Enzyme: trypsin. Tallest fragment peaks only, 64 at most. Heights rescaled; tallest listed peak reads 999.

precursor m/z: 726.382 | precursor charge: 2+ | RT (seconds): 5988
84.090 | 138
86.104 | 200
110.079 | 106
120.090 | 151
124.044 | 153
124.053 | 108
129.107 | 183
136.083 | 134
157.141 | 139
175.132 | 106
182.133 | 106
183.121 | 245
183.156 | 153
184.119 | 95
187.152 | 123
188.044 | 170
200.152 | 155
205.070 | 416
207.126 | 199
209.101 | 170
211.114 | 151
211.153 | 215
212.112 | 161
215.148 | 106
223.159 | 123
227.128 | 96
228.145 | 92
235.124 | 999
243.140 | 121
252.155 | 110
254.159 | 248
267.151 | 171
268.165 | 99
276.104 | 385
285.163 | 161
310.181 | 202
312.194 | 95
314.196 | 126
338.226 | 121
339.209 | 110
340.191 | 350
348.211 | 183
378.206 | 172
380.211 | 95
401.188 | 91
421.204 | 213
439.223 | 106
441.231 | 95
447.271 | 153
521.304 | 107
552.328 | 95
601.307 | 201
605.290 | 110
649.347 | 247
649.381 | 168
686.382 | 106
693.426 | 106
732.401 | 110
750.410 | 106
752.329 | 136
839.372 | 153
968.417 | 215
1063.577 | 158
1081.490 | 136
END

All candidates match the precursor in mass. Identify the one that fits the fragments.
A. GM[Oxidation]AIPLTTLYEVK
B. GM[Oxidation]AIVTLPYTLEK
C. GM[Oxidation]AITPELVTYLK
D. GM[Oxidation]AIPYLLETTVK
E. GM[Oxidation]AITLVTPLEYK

E (GM[Oxidation]AITLVTPLEYK).

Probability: 0.99
Peak labels: 205.070 = b2 | 276.104 = b3 | 310.181 = y2 | 421.204 = y3-H2O | 439.223 = y3 | 649.347 = y5 | 732.401 = y6-H2O | 750.410 = y6